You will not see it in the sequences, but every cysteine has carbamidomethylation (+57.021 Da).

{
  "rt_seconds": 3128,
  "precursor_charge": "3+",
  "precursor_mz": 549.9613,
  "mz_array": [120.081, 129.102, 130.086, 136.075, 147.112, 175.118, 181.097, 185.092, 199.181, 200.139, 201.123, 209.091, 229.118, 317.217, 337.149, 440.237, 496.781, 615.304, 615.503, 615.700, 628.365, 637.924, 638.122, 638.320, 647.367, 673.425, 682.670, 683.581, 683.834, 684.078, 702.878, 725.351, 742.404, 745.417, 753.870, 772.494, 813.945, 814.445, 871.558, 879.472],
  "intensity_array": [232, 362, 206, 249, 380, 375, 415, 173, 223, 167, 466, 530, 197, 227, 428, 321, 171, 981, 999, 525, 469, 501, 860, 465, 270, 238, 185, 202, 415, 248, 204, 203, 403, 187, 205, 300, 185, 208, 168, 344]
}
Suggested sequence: EPQTTVIHNPVDGIK
Confidence: 0.99
Also possible: none
Mods: none; Formula: C72H118N20O24; Calculated mass: 1646.8628 Da; Mass error: -0.4 ppm; Matched intensity: 34%; Cleavages seen: 7 of 14; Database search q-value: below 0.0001; Protein match: Calcium/calmodulin-dependent protein kinase type II subunit beta (CAMK2B, Q13554); Taxon: Homo sapiens
Peak annotations:
129.102,y1-H2O
130.086,y1-NH3
147.112,y1
209.091,b2-H2O
317.217,y3
337.149,b3-H2O
440.237,y8²⁺
496.781,y9²⁺
628.365,y6
638.320,b6-H2O
647.367,y12²⁺
702.878,y13-NH3²⁺
742.404,y7
879.472,y8

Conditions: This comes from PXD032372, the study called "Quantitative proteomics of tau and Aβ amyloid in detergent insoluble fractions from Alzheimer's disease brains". Material from Homo sapiens was analysed. Experimental condition: material: frontal cortex; clinical group: Alzheimer's disease. Proteins were proteolysed with trypsin. Note that the data were acquired on Orbitrap Eclipse with HCD fragmentation.